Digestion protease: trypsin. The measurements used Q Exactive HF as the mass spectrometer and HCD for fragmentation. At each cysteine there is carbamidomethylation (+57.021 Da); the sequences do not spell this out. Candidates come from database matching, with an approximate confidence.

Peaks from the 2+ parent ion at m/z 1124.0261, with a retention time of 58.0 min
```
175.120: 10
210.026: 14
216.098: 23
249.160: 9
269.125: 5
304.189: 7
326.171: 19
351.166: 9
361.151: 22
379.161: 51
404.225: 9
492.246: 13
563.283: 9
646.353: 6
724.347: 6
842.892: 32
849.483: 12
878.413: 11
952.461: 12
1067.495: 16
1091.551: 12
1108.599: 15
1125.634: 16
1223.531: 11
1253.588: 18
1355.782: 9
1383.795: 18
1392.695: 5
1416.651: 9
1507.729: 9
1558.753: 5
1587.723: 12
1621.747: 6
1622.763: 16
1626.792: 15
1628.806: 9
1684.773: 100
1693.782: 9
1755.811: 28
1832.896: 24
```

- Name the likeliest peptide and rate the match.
  NTYIAPGNYSVDDIFN(deam)SVEK
Estimated probability: 85%
Other contenders: none of these - 15%

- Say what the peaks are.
  724.347	y6
952.461	y8 +DI
1067.495	y9 +D
1253.588	y11 +SV
1416.651	y12 +Y
1587.723	y14 +GN
1684.773	y15 +P
842.892	y15 2+
1755.811	y16 +A
878.413	y16 2+
216.098	b2 +NT
379.161	b3 +Y
492.246	b4 +I
563.283	b5 +A
361.151	b3-H2O
351.166	a3
269.125	int PGN

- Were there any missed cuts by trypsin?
  The peptide contains none.

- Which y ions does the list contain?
  y6, y8, y9, y11, y12, y14, y15 and y16.